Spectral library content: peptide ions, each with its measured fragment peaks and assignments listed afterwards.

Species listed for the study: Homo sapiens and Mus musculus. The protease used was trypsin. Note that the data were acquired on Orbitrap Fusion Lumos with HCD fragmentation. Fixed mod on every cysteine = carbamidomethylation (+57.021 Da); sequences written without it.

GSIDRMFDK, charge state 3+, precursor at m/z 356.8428
145.061 12 b2
147.113 35 y1
155.118 7
173.129 55 internal SI-CO
183.113 4 internal SI-H2O
201.124 5 internal SI
209.093 3
212.140 6
220.635 1
226.119 11
227.103 2
229.119 2 internal ID
230.114 1
240.135 2 b3-H2O
244.130 5 y2-H2O
245.114 5 y2-NH3
251.122 2 internal MF-CO
255.110 14
256.136 2 b5-H2O++
262.141 21 y2
263.104 3 internal FD
264.151 1
272.136 10 internal DR
279.117 1 internal MF
283.657 3
288.151 2 internal RM
300.131 2
318.172 5
326.158 1
339.674 1 y5-H2O++
348.680 22 y5++
350.841 3 precursor-H2O+++
368.194 5
375.182 3
376.669 1
381.193 4
385.221 13 internal IDR
386.151 6
391.199 1 y3-H2O
394.145 3 internal MFD
397.188 5 y6-H2O++
397.682 4 y6-NH3++
403.178 10 internal DRM
406.194 100 y6++
407.223 3
409.210 8 y3
411.186 1
420.204 1
435.219 3 internal RMF
452.705 1 b8-H2O++
453.731 3 y7-H2O++
462.736 52 y7++
472.253 3 internal SIDR
478.262 3
482.271 2
488.267 4
497.247 2 y8-H2O++
499.236 1
506.252 5 y8++
516.262 7 internal IDRM
522.251 12
529.275 1 b5
533.220 5
540.251 6 y4
550.246 34 internal DRMF
567.273 4
568.258 6
585.284 1
593.289 9
603.294 2
635.336 15
642.305 1 b6-H2O
648.248 3
663.331 11
665.274 71
678.342 1 y5-H2O
679.328 3 y5-NH3
680.355 2
681.348 1
682.300 5
683.285 21
693.269 1
696.352 6 y5
706.373 9
722.368 2
732.353 1
750.364 2
775.359 4
776.352 2
778.358 46
793.370 8 y6-H2O
794.356 10 y6-NH3
795.374 4
796.370 12
811.379 28 y6
821.364 1
847.379 2
865.390 7
875.375 1
883.402 1
Reliability: very strong